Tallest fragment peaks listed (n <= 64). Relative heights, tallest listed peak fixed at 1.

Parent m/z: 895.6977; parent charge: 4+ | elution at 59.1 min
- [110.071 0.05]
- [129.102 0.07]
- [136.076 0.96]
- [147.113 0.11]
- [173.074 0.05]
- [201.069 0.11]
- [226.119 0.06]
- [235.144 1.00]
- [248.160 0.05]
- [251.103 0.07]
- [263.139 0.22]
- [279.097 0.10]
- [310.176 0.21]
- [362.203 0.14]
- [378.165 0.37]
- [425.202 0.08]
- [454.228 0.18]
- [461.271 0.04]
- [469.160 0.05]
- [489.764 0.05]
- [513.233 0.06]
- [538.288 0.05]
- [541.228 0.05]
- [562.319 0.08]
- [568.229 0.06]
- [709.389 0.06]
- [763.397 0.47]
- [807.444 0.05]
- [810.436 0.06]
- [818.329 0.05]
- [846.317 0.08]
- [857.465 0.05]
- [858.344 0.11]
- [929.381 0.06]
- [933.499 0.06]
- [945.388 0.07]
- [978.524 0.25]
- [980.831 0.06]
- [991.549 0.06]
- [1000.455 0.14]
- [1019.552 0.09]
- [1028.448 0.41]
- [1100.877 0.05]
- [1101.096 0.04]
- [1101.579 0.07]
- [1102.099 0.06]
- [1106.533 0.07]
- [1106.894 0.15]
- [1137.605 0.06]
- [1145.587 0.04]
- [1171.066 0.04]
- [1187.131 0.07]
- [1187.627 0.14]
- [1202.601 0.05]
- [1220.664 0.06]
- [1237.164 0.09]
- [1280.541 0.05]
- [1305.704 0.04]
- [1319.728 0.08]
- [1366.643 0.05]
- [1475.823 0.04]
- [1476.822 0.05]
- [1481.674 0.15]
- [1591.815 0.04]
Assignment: YVDYVNC[Carbamidomethyl]GHVTAYGPGLTHGVVNKPATFTVNTK
Estimated probability: 99%
Mods: carbamidomethylation on C7
Calculated mass: 3578.7616 Da
Precursor error: +0.0 ppm
Explained intensity: 57%
Backbone bonds with an ion: 19 of 32
Neutral mass: 3578.762 Da
Annotation: 235.144 (a2), 136.076 (Y immonium), 378.165 (b3), 978.524 (y9), 263.139 (b2), 362.203 (y3), 1187.627 (y23++ 13C), 147.113 (y1), 279.097 (internal-DY), 1019.552 (y20++), 1319.728 (y12), 562.319 (y5), 251.103 (internal-DY-CO), 1187.131 (y23++), 129.102 (y1-H2O), 1220.664 (y11), 810.436 (y7), 513.233 (a4), 709.389 (y6), 980.831 (y28+++), 489.764 (y9++), 1476.822 (y14 13C), 110.071 (H immonium), 248.160 (y2), 469.160 (internal-NC[Carbamidomethyl]GH), 541.228 (b4), 857.465 (y16++), 1475.823 (y14), 461.271 (y4), 1101.096 (y21++)

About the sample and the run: Sample source (organism): Homo sapiens. Recorded for this sample: clinical group: histologically normal; time: adult; material: gallbladder; extract: SDS-PAGE gel protein fractionation; method: gel fractionation, LTQ Orbitrap Elite; fraction: 10. MS/MS fragmentation: HCD.